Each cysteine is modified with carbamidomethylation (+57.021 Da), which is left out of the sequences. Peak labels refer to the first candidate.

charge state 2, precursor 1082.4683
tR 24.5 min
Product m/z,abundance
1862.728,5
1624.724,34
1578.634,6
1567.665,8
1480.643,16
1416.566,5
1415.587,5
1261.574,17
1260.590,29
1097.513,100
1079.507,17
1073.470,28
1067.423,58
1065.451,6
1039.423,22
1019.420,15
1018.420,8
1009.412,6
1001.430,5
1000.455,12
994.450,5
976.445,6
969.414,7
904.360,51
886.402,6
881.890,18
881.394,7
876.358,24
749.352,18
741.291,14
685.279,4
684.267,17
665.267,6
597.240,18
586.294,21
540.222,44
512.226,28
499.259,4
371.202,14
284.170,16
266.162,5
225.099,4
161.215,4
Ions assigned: 225.099: int. SH | 266.162: y2-H2O | 284.170: y2 | 371.202: y3 | 499.259: y4 | 512.226: a5 | 540.222: b5 | 586.294: y5 | 597.240: b6 | 684.267: b7 | 741.291: b8 | 749.352: y6 | 876.358: a9 | 881.394: y16^2 | 886.402: y7 | 904.360: b9 | 1000.455: y9 | 1009.412: b19^2 | 1018.420: y19-NH3^2 | 1039.423: a10 | 1067.423: b10 | 1073.470: precursor-H2O^2 | 1079.507: y10-H2O | 1097.513: y10 | 1260.590: y11 | 1415.587: b14 | 1480.643: y13 | 1567.665: y14 | 1578.634: b15 | 1624.724: y15 | 1862.728: b18-H2O
What it could be:
- [-17.0265]-QGAYHGSGYYPGGHYSQSHK	0.99
Theoretical neutral mass: 2162.9195 Da
Mass error: +1.2 ppm
Matched intensity: 87%
Cleavages seen: 15 of 19
Source protein: Uncharacterized protein (A0A7M7G0T6)
Residues whose order the peaks leave open: Q1-Y4

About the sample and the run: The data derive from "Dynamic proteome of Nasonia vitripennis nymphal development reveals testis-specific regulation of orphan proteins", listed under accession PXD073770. The sample was sourced from Nasonia vitripennis. Peptides were generated by digestion with trypsin. Data acquired on Q Exactive HF.